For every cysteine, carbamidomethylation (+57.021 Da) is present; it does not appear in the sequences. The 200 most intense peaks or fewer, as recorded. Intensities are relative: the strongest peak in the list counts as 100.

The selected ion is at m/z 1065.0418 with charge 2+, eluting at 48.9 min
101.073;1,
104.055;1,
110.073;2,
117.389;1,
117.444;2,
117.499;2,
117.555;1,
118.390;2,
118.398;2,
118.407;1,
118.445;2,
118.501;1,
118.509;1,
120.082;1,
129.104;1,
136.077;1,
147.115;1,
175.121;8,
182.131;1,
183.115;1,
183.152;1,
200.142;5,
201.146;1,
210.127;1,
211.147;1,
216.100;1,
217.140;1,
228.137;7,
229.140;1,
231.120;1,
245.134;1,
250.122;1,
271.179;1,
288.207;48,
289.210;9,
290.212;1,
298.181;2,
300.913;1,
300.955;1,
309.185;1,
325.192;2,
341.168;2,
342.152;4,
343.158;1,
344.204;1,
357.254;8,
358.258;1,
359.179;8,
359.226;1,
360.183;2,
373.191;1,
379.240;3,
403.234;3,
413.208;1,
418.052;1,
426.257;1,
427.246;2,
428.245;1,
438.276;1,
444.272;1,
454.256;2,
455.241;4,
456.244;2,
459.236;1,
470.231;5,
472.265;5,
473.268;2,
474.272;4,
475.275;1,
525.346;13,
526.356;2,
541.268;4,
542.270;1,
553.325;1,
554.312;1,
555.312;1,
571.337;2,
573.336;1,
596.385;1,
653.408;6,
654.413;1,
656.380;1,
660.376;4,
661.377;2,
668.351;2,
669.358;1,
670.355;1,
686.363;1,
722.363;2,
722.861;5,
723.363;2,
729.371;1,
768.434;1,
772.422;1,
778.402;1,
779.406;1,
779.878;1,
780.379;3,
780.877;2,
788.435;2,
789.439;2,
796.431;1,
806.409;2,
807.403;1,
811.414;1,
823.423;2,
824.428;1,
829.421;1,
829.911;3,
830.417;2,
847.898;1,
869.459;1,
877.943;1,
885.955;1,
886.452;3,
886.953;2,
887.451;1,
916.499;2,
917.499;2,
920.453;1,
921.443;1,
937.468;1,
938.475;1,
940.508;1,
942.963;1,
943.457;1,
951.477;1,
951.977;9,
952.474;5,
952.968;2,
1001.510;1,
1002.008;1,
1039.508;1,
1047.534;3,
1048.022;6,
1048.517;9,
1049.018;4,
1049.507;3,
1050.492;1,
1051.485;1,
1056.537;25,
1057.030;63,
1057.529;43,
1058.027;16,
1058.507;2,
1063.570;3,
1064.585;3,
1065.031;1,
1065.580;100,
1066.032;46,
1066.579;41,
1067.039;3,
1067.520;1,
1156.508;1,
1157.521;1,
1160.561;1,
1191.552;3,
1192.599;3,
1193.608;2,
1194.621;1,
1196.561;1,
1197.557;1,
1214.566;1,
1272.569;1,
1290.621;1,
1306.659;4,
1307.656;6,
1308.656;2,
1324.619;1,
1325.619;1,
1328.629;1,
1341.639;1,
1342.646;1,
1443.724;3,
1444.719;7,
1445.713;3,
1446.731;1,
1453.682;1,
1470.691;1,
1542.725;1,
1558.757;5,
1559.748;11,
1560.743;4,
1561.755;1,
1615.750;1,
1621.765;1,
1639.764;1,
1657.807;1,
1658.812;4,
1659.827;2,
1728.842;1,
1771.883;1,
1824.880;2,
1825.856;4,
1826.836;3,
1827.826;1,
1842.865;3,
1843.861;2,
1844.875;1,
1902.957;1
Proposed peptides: {"QVMLVDHNEFQQSVADIR": "confident"}
Modified residues: none
Molecular formula: C91H145N27O30S
Calculated mass: 2128.0371 Da
Intensity explained: 45%
Bond coverage: 15 of 17
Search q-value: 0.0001
Species: Carnobacterium maltaromaticum
Measured neutral mass: 2128.069 Da
Order taken from the database: Q1-V2, E9-F10
Annotated peaks: a1 (101.07), imm(M) (104.06), imm(H) (110.07), imm(F) (120.08), y1 (175.12), a2 (200.14), a2 13C (201.15), b2-18 (210.13), b2 (228.14), b2 13C (229.14), y2-17 (271.18), y2 (288.21), y2 13C (289.21), y2 13C2 (290.21), b3-18 (341.17), b3-17 (342.15), b3-17 13C (343.16), int VML (344.20), b3 (359.18), b3 13C (360.18), y3 (403.23), a4 (444.27), b4-18 (454.26), b4-17 (455.24), b4-17 13C (456.24), int MLVD (459.24), b4 (472.27), b4 13C (473.27), y4 (474.27), y4 13C (475.28), b5-18 (553.33), b5-17 (554.31), b5-17 13C (555.31), b5 (571.34), y5 (573.34), y6 (660.38), y6 13C (661.38), b6-18 (668.35), b6-18 13C (669.36), b6-18 13C2 (670.36), b6 (686.36), y12^2 (722.36), y13^2 (779.88), y7 (788.44), y7 13C (789.44), b7 (823.42), b7 13C (824.43), y14^2 (829.42), y15^2 (885.96), y8 (916.50), y8 13C (917.50), b8-17 (920.45), b16^2 (921.44), b8 (937.47), b8 13C (938.48), y16-17^2 (942.96), y16-17^2 13C (943.46), y16^2 (951.48), prec-17^2 (1056.54), prec-17^2 13C (1057.03), prec-17^2 13C2 (1057.53), prec-17^2 13C3 (1058.03), y10 (1192.60), y10 13C (1193.61), y10 13C2 (1194.62), b10-17 (1196.56), b10-17 13C (1197.56), y11 (1306.66), y11 13C (1307.66), y11 13C2 (1308.66), b11-17 (1324.62), b11-17 13C (1325.62), b11 (1341.64), b11 13C (1342.65), y12 (1443.72), y13 (1558.76), y14 (1657.81)

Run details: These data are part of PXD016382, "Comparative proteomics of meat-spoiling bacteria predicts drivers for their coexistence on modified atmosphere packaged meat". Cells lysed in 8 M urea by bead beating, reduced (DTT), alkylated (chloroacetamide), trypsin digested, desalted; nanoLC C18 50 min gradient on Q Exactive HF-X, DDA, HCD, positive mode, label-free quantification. Conditions of this sample: material: bacterial cells; medium: meat simulation medium; time: exponential growth phase. Peptides were produced with trypsin as the protease. MS instrument: Q Exactive HF-X | fragmentation: HCD.